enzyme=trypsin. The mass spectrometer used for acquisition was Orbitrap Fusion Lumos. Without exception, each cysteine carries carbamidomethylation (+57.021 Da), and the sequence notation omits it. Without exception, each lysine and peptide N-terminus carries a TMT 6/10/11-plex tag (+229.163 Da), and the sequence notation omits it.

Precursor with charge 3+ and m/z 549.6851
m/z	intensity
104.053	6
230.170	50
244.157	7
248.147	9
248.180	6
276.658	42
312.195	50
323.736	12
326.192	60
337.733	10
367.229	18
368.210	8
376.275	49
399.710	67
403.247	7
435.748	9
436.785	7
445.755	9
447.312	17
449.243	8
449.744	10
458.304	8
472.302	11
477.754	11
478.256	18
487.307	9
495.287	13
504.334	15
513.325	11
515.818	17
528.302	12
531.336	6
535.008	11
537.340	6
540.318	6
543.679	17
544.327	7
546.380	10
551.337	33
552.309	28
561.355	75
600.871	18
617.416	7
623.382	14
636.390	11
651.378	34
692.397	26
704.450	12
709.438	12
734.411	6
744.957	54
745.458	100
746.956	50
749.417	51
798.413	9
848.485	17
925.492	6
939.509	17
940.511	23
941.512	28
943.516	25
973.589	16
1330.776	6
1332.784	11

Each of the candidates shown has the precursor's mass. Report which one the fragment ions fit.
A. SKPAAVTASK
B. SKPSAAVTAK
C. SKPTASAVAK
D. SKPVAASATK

The answer is C. Matches (b and y ions) = 6 for A, 7 for B, 13 for C and 5 for D.

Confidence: secure, 99%
Fragment annotation: [(230.170, "tag ion"), (337.733, "b2++"), (376.275, "y1"), (436.785, "b4++"), (447.312, "y2"), (472.302, "b5++"), (515.818, "b6++"), (543.679, "precursor-H2O+++"), (546.380, "y3"), (551.337, "b7++"), (600.871, "b8++"), (617.416, "y4"), (636.390, "b9++"), (704.450, "y5"), (973.589, "y8")]